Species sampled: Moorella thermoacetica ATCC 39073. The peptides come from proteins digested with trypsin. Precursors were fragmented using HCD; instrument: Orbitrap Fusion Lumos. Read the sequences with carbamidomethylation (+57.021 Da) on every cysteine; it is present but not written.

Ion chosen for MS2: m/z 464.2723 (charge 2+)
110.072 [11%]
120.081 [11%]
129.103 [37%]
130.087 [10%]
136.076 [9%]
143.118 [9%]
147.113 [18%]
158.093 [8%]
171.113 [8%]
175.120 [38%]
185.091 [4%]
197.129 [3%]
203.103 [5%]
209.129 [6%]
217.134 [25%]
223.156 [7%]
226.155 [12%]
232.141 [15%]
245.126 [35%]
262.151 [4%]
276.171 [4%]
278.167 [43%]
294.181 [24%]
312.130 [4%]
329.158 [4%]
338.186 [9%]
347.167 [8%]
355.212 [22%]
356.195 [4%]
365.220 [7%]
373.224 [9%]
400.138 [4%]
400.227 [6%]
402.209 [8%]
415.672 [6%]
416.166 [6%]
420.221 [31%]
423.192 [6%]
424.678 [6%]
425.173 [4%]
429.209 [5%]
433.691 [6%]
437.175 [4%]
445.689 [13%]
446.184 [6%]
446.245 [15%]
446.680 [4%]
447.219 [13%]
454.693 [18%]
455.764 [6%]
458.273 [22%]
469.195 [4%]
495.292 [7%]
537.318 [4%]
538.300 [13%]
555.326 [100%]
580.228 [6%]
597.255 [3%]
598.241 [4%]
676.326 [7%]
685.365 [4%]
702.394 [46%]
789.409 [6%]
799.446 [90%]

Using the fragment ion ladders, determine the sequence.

The uncharged mass of the precursor at m/z 464.2723 (2+) is 926.530 Da.

y series from the C-terminal end, starting value H2O + H+ (19.018):
y1 175.120: +156.102 = R
y2 262.151: +87.031 = S
y4 458.273: +196.122 = a gap that fits P + V (order open)
y5 555.326: +97.053 = P
y6 702.394: +147.068 = F
y7 799.446: +97.052 = P
Whole peptide (MH+) minus the last y ion: 128.09 = K

b ions, from the N-terminus, starting at a proton (1.007):
b2 226.155: +225.148 = a gap that fits K + P (order open)
b3 373.224: +147.069 = F

That gives KPFP<196.122>SR; these steps do not settle the rest.

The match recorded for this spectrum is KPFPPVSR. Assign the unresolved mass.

196.122 = PV (calculated 196.121)
Calculated mass 926.534 Da; observed 926.530 Da.

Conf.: almost certain, 99%
Identified fragments: 120.08 is Imm-F | 158.09 is y1-17 | 175.12 is y1 | 197.13 is int PV | 209.13 is b2-17 | 226.16 is b2 | 245.13 is y2-17 | 262.15 is y2 | 278.17 is y5^2 | 294.18 is int PPV | 355.21 is b3-18 | 356.20 is b3-17 | 373.22 is b3 | 400.23 is y7^2 | 455.76 is prec-17^2 | 458.27 is y4 | 537.32 is y5-18 | 538.30 is y5-17 | 555.33 is y5 | 685.37 is y6-17 | 702.39 is y6 | 799.45 is y7